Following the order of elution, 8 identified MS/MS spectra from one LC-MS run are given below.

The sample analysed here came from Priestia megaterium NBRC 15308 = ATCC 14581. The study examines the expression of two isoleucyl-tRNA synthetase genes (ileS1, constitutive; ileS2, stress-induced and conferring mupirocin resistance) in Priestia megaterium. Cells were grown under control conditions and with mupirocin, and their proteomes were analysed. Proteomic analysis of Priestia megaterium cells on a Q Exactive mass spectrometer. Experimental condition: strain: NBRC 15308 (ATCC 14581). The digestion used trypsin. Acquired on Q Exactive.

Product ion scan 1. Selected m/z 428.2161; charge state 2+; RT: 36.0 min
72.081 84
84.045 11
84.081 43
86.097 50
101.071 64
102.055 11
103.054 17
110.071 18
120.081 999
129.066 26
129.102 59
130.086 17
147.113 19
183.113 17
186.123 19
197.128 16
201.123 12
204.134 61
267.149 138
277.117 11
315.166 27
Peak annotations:
m/z 147.113: y1 +K
m/z 204.134: y2 +G
m/z 129.102: y1-18
m/z 130.086: y1-17
m/z 186.123: y2-18
m/z 315.166: y3-18
m/z 267.149: a2
m/z 277.117: int FE
m/z 72.081: imm V
m/z 84.045: imm E-18
m/z 84.081: imm K-17
m/z 102.055: imm E
m/z 120.081: imm F
What it could be:
* FFEVEGK (confidence 0.90)
Modifications: none
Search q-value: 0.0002
Taxon: Priestia megaterium

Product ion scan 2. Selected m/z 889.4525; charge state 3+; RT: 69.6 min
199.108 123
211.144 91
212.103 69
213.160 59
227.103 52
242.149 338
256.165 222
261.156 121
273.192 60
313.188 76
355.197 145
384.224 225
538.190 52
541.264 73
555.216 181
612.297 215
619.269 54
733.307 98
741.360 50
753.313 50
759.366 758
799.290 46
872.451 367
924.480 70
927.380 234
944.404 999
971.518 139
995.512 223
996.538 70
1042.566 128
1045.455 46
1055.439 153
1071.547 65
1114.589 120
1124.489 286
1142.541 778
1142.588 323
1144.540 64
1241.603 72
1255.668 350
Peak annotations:
m/z 261.156: y2 +NK
m/z 619.269: y5 +NDE
m/z 733.307: y6 +N
m/z 944.404: y8 +PN
m/z 1045.455: y9 +T
m/z 256.165: b3 +AAL
m/z 384.224: b4 +Q
m/z 924.480: b9
m/z 995.512: b10 +A
m/z 1142.588: b11 +F
m/z 1255.668: b12 +I
m/z 927.380: y8-17
m/z 1124.489: y10-18
m/z 1114.589: a11
m/z 199.108: int PT
m/z 212.103: int PN
m/z 213.160: int IV
m/z 227.103: int PE
m/z 242.149: int LQ
m/z 313.188: int ALQ
m/z 355.197: int PEK
m/z 541.264: int PEKAD
m/z 555.216: int PNNND
m/z 612.297: int PEKADA
What it could be:
* AALQPEKADAFIVAVPTPNNNDENK (confidence 0.90)
Modifications: none
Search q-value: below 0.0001
Taxon: Priestia megaterium

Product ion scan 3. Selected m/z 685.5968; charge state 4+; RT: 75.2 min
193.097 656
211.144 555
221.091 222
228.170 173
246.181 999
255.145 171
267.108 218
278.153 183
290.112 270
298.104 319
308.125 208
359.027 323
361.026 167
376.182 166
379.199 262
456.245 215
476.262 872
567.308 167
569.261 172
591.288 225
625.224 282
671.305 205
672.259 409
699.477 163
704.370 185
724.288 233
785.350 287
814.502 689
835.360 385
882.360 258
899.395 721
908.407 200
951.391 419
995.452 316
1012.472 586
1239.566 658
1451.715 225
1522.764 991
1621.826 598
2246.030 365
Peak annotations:
m/z 278.153: y2 +MK
m/z 379.199: y3 +T
m/z 671.305: y5 +YE
m/z 1239.566: y10
m/z 1451.715: y12 +IV
m/z 1522.764: y13 +A
m/z 1621.826: y14 +V
m/z 2246.030: y20
What it could be:
* LGIPLADGDEHVAIVPAREDYETMK (confidence 0.90)
Modifications: none
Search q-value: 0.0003
Taxon: Priestia megaterium

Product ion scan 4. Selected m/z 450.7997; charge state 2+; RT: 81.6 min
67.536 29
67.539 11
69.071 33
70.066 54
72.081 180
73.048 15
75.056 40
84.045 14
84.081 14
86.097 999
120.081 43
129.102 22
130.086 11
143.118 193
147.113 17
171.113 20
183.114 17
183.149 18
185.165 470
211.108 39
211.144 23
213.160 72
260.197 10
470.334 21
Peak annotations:
m/z 147.113: y1 +K
m/z 260.197: y2 +L
m/z 470.334: y4 +PL
m/z 213.160: b2 +IV
m/z 129.102: y1-18
m/z 130.086: y1-17
m/z 185.165: a2
m/z 143.118: int VA-28
m/z 171.113: int VA
m/z 183.149: int PL-28
m/z 211.144: int PL
m/z 70.066: imm P
m/z 72.081: imm V
m/z 84.081: imm K-17
m/z 86.097: imm L/I
m/z 120.081: imm F
What it could be:
* IVAFPLLK (confidence 0.95)
Modifications: none
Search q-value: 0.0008
Taxon: Priestia megaterium

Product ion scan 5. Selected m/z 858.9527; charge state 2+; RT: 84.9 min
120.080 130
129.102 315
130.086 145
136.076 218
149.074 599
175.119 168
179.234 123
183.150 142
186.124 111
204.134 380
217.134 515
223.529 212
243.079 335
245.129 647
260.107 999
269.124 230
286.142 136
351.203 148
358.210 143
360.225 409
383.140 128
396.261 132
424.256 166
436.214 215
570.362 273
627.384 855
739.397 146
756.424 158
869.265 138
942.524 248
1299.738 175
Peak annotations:
m/z 204.134: y2 +GK
m/z 360.225: y4 +GV
m/z 570.362: y6 +PI
m/z 627.384: y7 +G
m/z 756.424: y8 +E
m/z 942.524: y10 +SV
m/z 1299.738: y13 +PFI
m/z 260.107: b2 +MQ
m/z 129.102: y1-18
m/z 130.086: y1-17
m/z 186.124: y2-18
m/z 739.397: y8-17
m/z 243.079: b2-17
m/z 217.134: int PF-28
m/z 245.129: int PF
m/z 286.142: int VEG
m/z 358.210: int PFI
m/z 424.256: int PIGVG
m/z 120.080: imm F
What it could be:
* MQGTPFISVEGPIGVGK (confidence 0.99)
Modifications: none
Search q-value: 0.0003
Taxon: Priestia megaterium

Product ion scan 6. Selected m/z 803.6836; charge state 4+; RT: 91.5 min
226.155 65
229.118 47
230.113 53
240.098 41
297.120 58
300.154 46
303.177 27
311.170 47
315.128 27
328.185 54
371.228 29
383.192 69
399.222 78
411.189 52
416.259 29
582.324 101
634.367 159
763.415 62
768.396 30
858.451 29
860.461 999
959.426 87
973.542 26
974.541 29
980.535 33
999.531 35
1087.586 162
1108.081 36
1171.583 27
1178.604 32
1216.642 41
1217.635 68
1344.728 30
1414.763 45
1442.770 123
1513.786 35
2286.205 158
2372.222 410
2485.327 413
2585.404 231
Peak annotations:
m/z 303.177: y3 +AGR
m/z 416.259: y4 +L
m/z 634.367: y6 +FA
m/z 763.415: y7 +E
m/z 860.461: y8 +P
m/z 973.542: y9 +L
m/z 1087.586: y10 +N
m/z 1216.642: y11 +E
m/z 1344.728: y12 +K
m/z 2372.222: y21
m/z 2485.327: y22 +I
m/z 858.451: y15-17^2
m/z 311.170: b3-18
m/z 383.192: b4-17
m/z 980.535: b10-18
m/z 226.155: int PK
m/z 229.118: int DI
m/z 230.113: int TQ
m/z 300.154: int ADI
m/z 315.128: int QAD
m/z 328.185: int DIV
m/z 371.228: int VISA
m/z 399.222: int ADIV
m/z 582.324: int PKENL
m/z 974.541: y9+i
What it could be:
* VTQADIVISAVRPEQYPKENLPEFALAGR (confidence 0.90)
Modifications: none
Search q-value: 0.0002
Taxon: Priestia megaterium

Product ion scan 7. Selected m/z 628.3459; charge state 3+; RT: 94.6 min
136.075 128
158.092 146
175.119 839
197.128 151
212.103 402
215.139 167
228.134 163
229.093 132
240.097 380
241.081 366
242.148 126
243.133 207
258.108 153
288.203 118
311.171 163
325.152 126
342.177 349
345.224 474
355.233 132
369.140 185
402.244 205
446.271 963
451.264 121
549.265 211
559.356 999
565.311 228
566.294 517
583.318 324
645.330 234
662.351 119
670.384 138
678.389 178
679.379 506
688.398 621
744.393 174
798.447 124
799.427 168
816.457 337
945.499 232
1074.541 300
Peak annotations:
m/z 175.119: y1 +R
m/z 288.203: y2 +I
m/z 345.224: y3 +G
m/z 446.271: y4 +T
m/z 559.356: y5 +I
m/z 688.398: y6 +E
m/z 816.457: y7 +Q
m/z 945.499: y8 +E
m/z 1074.541: y9 +E
m/z 242.148: b2 +QL
m/z 355.233: b3 +I
m/z 583.318: b5 +NN
m/z 158.092: y1-17
m/z 670.384: y6-18
m/z 798.447: y7-18
m/z 799.427: y7-17
m/z 451.264: b4-18
m/z 565.311: b5-18
m/z 566.294: b5-17
m/z 678.389: b6-18
m/z 679.379: b6-17
m/z 197.128: int IT-18
m/z 215.139: int IT
m/z 228.134: int IN
m/z 229.093: int NN
m/z 240.097: int EQ-18
m/z 243.133: int LE
m/z 258.108: int EQ
m/z 342.177: int INN
What it could be:
* QLINNILEEQEITGIR (confidence 0.99)
Modifications: none
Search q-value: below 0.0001
Taxon: Priestia megaterium

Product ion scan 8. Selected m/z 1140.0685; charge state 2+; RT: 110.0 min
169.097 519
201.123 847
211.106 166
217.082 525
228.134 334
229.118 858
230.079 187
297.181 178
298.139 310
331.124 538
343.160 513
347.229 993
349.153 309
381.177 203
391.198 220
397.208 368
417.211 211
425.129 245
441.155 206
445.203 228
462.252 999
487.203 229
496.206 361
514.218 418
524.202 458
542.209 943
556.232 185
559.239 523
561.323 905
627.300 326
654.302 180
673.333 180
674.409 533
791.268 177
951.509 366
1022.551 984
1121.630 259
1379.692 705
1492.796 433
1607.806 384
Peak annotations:
m/z 347.229: y3 +SLK
m/z 462.252: y4 +D
m/z 561.323: y5 +V
m/z 674.409: y6 +I
m/z 951.509: y8 +NY
m/z 1022.551: y9 +A
m/z 1121.630: y10 +V
m/z 1379.692: y12 +EE
m/z 1492.796: y13 +I
m/z 1607.806: y14 +D
m/z 229.118: b2 +VE
m/z 559.239: b5 +TDN
m/z 211.106: b2-18
m/z 542.209: b5-17
m/z 654.302: b6-18
m/z 201.123: a2
m/z 217.082: int TD
m/z 228.134: int NL
m/z 230.079: int DN
m/z 331.124: int TDN
m/z 343.160: int DNL
m/z 349.153: int ANY
m/z 391.198: int NYI
m/z 487.203: int DIEE
What it could be:
* VETDNLDIEEVANYIVDSLK (confidence 0.99)
Modifications: none
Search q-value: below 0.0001
Taxon: Priestia megaterium